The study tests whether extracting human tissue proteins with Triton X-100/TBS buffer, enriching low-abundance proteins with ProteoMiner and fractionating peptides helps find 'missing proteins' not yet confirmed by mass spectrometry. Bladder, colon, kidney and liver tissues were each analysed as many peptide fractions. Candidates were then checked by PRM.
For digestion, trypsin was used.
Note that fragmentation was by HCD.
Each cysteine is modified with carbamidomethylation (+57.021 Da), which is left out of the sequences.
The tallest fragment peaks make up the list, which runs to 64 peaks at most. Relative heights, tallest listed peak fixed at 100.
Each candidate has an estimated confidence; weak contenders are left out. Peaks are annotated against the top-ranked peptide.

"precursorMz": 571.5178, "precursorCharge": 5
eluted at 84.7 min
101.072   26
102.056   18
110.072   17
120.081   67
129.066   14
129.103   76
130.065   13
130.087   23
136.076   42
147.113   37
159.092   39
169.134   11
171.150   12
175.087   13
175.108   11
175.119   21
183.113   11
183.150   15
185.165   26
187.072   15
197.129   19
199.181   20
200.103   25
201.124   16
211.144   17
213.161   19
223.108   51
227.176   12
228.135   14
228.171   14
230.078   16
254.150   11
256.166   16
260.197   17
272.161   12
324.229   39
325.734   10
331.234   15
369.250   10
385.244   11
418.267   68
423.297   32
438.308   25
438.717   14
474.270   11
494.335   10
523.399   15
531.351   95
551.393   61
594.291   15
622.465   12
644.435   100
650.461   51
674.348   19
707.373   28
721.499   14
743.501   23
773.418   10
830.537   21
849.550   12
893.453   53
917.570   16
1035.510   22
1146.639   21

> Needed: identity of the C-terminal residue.
The residue is lysine (K).

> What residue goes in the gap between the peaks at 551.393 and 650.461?
The gap comes to 99.068. The residue that fits is valine (V), residue mass 99.068.

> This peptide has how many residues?
Its length is 27 residues.

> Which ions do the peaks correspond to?
147.113	y1+
260.197	y2+
331.234	y3+
418.267	y4+
531.351	y5+
644.435	y6+
743.501	y7+
830.537	y8+
917.570	y9+
1146.639	y11+
228.171	b2+
438.308	b4+
551.393	b5+
650.461	b6+
325.734	b6++
721.499	b7+
849.550	b8+
129.103	y1-H2O+
130.087	y1-NH3+
201.124	y4-NH3++
211.144	b2-NH3+
523.399	a5+
622.465	a6+
169.134	internal-VP-CO
185.165	internal-LV-CO
187.072	internal-EG
197.129	internal-VP
199.181	internal-IL-CO
200.103	internal-AQ
213.161	internal-LV
227.176	internal-IL
228.135	internal-LN
230.078	internal-ND
254.150	internal-ISA-H2O
272.161	internal-ISA
324.229	internal-PIL
385.244	internal-IISA
423.297	internal-VPIL
494.335	internal-PILVA
101.072	immonium Q
102.056	immonium E

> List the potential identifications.
1) KVPILVAQEGESSQQLNDSSVIISALK	near certain